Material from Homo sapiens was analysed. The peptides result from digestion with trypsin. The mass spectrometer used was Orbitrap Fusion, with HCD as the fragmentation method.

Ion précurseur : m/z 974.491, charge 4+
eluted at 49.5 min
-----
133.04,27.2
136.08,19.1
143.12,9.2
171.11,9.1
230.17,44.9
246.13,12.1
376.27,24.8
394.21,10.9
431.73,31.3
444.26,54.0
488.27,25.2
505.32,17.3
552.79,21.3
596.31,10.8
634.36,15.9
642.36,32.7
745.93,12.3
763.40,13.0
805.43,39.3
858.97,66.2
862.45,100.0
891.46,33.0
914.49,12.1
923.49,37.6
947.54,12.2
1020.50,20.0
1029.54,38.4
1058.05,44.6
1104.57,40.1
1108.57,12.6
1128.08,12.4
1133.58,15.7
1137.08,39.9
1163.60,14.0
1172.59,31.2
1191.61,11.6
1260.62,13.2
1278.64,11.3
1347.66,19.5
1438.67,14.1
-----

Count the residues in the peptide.
30 residues.

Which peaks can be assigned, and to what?
376.27	y(1)
505.32	y(2)
634.36	y(3)
763.40	y(4)
891.46	y(6)
1020.50	y(7)
1133.58	y(8)
745.93	y(9)^2+
858.97	y(11)^2+
923.49	y(12)^2+
1029.54	y(14)^2+
1058.05	y(15)^2+
1108.57	y(16)^2+
1137.08	y(17)^2+
1172.59	y(18)^2+
444.26	b(2)
642.36	b(4)
805.43	b(5)
862.45	b(6)
1104.57	b(8)
1191.61	b(9)
1278.64	b(10)
1438.67	b(11)
914.49	y(12)-H2O^2+
1128.08	y(17)-H2O^2+
1163.60	y(18)-H2O^2+
1260.62	b(10)-H2O
143.12	GL-CO internal
171.11	GL internal
133.04	immonium C(cam)
136.08	immonium Y
230.17	tag ion

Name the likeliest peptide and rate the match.
* (+229.16)-VDPTYGLESSC(+57.02)IAGTGPDEPEK(+229.16)LEGAEEEK(+229.16) [0.99]

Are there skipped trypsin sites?
1 found, after K22.

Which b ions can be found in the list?
b2, b4, b5, b6, b8, b9, b10 and b11.